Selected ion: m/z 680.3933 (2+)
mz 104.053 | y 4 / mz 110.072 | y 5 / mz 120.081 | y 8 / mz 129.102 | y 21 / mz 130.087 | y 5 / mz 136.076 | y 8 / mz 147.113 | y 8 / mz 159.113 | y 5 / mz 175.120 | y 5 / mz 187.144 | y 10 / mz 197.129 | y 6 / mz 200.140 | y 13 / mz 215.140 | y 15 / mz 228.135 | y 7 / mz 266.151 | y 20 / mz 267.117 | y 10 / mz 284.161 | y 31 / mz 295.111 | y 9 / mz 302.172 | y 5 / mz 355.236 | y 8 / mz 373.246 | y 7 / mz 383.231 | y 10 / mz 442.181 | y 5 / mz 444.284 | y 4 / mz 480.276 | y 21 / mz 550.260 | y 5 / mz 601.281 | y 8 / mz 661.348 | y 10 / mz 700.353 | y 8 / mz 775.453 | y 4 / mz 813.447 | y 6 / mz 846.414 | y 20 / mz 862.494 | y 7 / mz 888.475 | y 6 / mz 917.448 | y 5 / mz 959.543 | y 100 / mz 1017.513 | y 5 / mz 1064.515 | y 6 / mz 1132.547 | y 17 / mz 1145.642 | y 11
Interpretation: LTSVPSTSIDVIK (confident)
Molecular formula: C60H106N14O21; Intensity explained: 56%; Bond coverage: 6 of 12; Source protein: MoaA/nifB/pqqE family (MMP0544, Q6LZS9); Observed mass: 1358.772 Da
Ion assignments:
129.102 y1-H2O
130.087 y1-NH3
147.113 y1
187.144 a2
197.129 b2-H2O
215.140 b2
284.161 b3-H2O
302.172 b3
383.231 b4-H2O
480.276 y9^2
601.281 PSTSID internal
775.453 y7
862.494 y8
959.543 y9
1145.642 y11

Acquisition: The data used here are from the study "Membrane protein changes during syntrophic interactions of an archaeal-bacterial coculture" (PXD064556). Species in the dataset: Nitratidesulfovibrio vulgaris str. Hildenborough and Methanococcus maripaludis S2. Recorded for this sample: treatment: monoculture; material: whole cells; medium: CCMA medium, anaerobic, 37 °C; time: stationary phase. The sample was digested using trypsin. Spectra were acquired by HCD fragmentation; the instrument was Orbitrap Exploris 480.